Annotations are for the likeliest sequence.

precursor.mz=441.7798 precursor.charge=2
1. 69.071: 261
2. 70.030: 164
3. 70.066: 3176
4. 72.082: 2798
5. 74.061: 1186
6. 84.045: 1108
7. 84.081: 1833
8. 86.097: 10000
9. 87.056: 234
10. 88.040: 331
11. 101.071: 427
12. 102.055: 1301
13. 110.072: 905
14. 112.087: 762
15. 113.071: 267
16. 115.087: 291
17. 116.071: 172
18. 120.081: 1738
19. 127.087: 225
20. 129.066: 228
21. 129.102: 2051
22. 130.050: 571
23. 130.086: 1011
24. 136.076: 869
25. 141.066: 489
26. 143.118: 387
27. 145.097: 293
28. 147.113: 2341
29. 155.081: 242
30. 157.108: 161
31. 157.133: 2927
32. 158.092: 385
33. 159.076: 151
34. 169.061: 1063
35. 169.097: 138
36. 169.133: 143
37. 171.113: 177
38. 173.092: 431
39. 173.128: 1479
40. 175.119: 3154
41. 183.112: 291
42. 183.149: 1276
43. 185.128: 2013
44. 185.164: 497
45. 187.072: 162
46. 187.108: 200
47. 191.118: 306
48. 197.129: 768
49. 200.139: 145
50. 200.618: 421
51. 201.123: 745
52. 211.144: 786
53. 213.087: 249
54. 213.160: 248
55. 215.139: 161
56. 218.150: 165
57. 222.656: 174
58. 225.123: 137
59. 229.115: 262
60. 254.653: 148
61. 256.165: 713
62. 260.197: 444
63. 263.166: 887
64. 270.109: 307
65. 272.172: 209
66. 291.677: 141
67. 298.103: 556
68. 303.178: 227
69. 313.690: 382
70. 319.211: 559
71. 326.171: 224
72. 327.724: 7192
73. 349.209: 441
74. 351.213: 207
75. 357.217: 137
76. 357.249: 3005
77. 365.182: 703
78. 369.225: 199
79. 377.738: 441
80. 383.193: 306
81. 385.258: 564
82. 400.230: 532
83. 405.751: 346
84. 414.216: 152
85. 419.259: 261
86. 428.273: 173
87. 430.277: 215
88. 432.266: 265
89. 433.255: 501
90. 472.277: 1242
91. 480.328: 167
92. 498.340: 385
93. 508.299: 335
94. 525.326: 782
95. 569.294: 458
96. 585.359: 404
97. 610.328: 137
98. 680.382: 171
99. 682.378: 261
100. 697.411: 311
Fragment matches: imm P (70.07); imm V (72.08); imm E-H2O (84.05); imm L/I (86.10); a_1 (102.06); imm R-NH3 (112.09); y_1-H2O (157.11); y_1-NH3 (158.09); y_1 (175.12); a_2 (201.12); b_2 (229.12); y_5-NH3^2 (319.21); b_3 (326.17); y_5^2 (327.72); internal PLLR (480.33)
Assignment: EVPLLRR
Confidence: 35%
Neutral mass: 881.545 Da

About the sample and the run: Sample: Moorella thermoacetica ATCC 39073. Sample details: strain: ATCC 39073; material: spores; treatment: sporulation at 55 °C; medium: meat liver agar; extract: total spore protein extract. Proteolysis was carried out with trypsin. The fragmentation method was HCD, and the measurements were made on Exactive Plus.